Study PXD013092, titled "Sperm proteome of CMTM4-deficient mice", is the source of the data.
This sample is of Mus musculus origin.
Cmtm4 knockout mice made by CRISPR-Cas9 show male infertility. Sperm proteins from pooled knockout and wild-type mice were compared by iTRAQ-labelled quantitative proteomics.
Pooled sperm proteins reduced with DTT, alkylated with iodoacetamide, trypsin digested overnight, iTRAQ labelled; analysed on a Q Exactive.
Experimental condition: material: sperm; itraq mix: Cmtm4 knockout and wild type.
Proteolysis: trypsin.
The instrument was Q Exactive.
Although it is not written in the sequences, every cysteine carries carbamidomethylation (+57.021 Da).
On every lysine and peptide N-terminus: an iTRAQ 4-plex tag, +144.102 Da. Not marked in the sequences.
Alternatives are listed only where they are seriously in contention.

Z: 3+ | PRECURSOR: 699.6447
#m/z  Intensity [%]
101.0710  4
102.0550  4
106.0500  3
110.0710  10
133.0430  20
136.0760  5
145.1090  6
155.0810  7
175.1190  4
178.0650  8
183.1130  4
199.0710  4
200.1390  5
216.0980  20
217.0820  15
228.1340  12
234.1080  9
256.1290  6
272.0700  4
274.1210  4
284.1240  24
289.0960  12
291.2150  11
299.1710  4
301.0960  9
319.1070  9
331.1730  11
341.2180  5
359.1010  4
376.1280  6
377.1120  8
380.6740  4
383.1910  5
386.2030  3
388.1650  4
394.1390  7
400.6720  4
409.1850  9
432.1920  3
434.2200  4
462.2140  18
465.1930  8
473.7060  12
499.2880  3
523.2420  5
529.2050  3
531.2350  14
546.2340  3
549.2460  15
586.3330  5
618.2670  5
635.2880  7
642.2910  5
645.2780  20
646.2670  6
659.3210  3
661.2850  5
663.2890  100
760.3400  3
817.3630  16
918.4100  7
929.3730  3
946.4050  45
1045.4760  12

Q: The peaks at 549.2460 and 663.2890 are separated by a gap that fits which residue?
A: Observed difference: 114.0430. Matching residue: asparagine (N). Residue mass: 114.0429.

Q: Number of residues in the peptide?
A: The peptide has 18 residues.

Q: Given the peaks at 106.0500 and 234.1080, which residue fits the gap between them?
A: They sit 128.0580 apart, and that matches glutamine (Q) (residue mass 128.0586).

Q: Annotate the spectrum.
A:
106.05	y_1
234.11	y_2
394.14	y_3
331.17	b_2
462.21	b_3
549.25	b_4
663.29	b_5
760.34	b_6
817.36	b_7
946.41	b_8
1045.48	b_9
216.10	y_2-H2O
217.08	y_2-NH3
376.13	y_3-H2O
377.11	y_3-NH3
531.24	b_4-H2O
645.28	b_5-H2O
646.27	b_5-NH3
929.37	b_8-NH3
434.22	a_3
918.41	a_8
155.08	internal-PG
200.14	internal-LN-CO
228.13	internal-LN
274.12	internal-LC
284.12	internal-PGE
289.10	internal-CQ
299.17	internal-ALN
301.10	internal-CSA-H2O
319.11	internal-CSA
341.22	internal-LNL
383.19	internal-PGEV
386.20	internal-SALN
388.17	internal-NLC
432.19	internal-CSAL
101.07	immonium Q
102.06	immonium E
133.04	immonium C(cam)
145.11	intact tag

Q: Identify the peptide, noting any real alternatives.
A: GEMSNPGEVCSALNLCQS
Confidence in the match: confident, 99%
Competing matches: none

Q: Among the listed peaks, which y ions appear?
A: y1, y2 and y3.

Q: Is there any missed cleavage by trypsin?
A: Count: 0.